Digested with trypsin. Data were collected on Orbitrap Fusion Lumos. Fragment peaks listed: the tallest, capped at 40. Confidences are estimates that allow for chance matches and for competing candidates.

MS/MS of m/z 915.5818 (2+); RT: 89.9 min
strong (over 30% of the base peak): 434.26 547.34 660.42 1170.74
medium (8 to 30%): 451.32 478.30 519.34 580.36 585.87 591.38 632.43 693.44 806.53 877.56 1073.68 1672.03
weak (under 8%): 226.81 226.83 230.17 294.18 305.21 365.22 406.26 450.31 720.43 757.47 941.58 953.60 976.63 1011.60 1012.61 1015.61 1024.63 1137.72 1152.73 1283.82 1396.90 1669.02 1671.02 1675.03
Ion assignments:
451.32 y1 +K[TMTpro]
580.36 y2 +E
693.44 y3 +L
806.53 y4 +L
877.56 y5 +A
976.63 y6 +V
1073.68 y7 +P
1170.74 y8 +P
585.87 y8^2
1283.82 y9 +L
1396.90 y10 +L
434.26 b1 +[TMTpro]-E
547.34 b2 +L
660.42 b3 +L
757.47 b4 +P
953.60 b6 +PV
1024.63 b7 +A
1137.72 b8 +L
1152.73 y8-H2O
406.26 a1
519.34 a2
632.43 a3
294.18 internal PPV
365.22 internal PPVA
478.30 internal PPVAL
591.38 internal PPVALL
305.21 intact tag
Peptide call: [TMTpro]-ELLPPVALLEK[TMTpro]
Certainty: confident, 99%
Modifications: a TMTpro tag on the N-terminus and a TMTpro tag on K11; Formula: C74[13C]14H150N14[15N]4O22; Calculated monoisotopic mass: 1829.1523 Da; Precursor error: -1.8 ppm; Share of listed intensity explained: 87%; Backbone bonds with an ion: 10 of 10; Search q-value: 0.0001; Measured neutral mass: 1829.149 Da